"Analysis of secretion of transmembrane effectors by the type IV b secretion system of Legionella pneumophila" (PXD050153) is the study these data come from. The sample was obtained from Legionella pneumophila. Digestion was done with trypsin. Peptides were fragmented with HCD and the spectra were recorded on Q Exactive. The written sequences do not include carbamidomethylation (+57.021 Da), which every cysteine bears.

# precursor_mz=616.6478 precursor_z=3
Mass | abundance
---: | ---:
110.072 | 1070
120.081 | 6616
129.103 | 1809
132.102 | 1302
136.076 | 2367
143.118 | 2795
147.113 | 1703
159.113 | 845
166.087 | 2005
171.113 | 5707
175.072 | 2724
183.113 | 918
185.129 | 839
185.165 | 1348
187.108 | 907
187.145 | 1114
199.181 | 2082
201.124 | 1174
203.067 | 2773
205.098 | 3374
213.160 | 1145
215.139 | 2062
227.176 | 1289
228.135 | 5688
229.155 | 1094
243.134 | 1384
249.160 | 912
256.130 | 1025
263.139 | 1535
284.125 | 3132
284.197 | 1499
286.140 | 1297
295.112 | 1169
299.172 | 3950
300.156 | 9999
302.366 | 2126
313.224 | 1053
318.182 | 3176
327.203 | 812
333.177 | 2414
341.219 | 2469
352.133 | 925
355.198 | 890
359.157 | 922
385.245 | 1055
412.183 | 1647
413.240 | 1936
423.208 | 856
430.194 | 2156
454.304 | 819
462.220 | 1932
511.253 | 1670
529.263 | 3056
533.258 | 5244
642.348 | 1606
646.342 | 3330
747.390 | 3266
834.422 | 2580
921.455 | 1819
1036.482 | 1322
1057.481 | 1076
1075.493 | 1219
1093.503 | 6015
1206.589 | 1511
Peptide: DSVGAVILGDSSTLAEGQ(deam)K
Assignment confidence: near certain
Other candidates: none found
Modifications: deamidation on Q18; Chemical formula: C77H130N20O32; Matched intensity: 47%; Backbone bonds with an ion: 15 of 18; Protein match: ATP synthase subunit alpha 2 (atpA2, Q5ZR99); Observed mass: 1846.922 Da; Residues the ladder does not order: D1-S2, V3-G4, G17-Q18
Fragment assignments:
  129.103 y1-H2O
  147.113 y1
  175.072 a2
  203.067 b2
  228.135 int(VGA)
  284.125 b3-H2O
  284.197 int(AVI)
  286.140 int(LGD)
  327.203 int(VGAV)
  333.177 y3
  341.219 int(GAVI)
  359.157 b4
  412.183 b5-H2O
  430.194 b5
  462.220 y4
  511.253 b6-H2O
  529.263 b6
  533.258 y5
  642.348 b7
  646.342 y6
  747.390 y7
  834.422 y8
  921.455 y9
  1036.482 y10
  1075.493 y11-H2O
  1093.503 y11
  1206.589 y12